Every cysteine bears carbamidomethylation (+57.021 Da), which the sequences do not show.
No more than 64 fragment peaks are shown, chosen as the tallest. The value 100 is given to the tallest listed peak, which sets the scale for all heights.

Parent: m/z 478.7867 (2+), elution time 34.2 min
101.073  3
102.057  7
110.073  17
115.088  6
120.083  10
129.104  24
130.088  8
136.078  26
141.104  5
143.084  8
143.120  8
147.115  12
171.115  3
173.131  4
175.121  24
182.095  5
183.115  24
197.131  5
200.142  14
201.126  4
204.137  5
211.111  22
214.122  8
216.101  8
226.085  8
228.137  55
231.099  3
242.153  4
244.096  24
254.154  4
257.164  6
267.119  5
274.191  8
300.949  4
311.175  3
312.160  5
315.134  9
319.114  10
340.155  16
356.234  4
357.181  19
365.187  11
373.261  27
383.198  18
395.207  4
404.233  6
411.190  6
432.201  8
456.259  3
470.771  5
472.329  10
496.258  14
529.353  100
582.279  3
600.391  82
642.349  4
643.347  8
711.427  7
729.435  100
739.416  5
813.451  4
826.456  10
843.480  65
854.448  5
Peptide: INEAGVVVR 0.99
Modifications: none
Calculated mass: 955.5451 Da
Mass error: +14.4 ppm
Observed mass: 955.559 Da
Explained peaks:
mz,ion
729.435,y7
529.353,y5
600.391,y6
843.480,y8
228.137,b2
373.261,y3
244.096,internal-NE
175.121,y1
211.111,b2-NH3
357.181,b3
340.155,b3-NH3
200.142,a2
826.456,y8-NH3
472.329,y4
315.134,internal-NEA
216.101,internal-NE-CO
274.191,y2
226.085,internal-NE-H2O
102.057,E immonium
711.427,y7-H2O
257.164,y2-NH3
411.190,b4-NH3
356.234,y3-NH3

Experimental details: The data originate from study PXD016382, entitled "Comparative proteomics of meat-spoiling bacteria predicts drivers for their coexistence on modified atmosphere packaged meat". Experimental condition: material: bacterial cells; medium: meat simulation medium; time: exponential growth phase. Proteins were proteolysed with trypsin. Instrument: Q Exactive HF-X, HCD.